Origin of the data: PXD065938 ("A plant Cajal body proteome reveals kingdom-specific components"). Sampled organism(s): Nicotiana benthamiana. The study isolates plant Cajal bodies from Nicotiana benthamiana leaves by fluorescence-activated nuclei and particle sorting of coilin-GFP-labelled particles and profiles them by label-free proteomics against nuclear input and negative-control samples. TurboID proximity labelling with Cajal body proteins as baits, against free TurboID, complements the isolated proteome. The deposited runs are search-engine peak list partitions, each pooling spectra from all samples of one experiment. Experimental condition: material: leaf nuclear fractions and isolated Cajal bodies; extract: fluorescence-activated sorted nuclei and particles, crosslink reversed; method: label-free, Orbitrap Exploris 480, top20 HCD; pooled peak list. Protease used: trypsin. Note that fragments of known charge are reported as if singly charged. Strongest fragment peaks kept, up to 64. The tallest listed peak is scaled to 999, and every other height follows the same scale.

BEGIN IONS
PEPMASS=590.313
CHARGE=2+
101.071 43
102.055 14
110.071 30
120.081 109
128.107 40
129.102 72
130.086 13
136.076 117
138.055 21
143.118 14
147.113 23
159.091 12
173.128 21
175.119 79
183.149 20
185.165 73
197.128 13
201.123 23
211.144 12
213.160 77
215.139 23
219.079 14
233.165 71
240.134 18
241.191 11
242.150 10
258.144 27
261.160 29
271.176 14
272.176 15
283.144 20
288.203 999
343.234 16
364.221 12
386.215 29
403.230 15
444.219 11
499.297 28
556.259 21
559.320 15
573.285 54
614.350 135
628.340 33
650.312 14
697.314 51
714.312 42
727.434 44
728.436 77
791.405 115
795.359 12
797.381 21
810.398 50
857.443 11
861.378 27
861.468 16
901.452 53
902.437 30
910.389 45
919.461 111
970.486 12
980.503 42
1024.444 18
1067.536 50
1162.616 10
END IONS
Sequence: FLQYELGGPR, 0.99
Mods: none; Calculated mass: 1178.6084 Da; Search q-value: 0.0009; Residues the ladder does not order: F1-L2, G7-P9
Peak labels:
* 101.071 = imm. Q
* 102.055 = imm. E
* 120.081 = imm. F
* 136.076 = imm. Y
* 175.119 = y1
* 233.165 = a2
* 261.160 = b2
* 386.215 = y4
* 499.297 = y5
* 628.340 = y6
* 791.405 = y7
* 901.452 = y8-H2O
* 902.437 = y8-NH3
* 919.461 = y8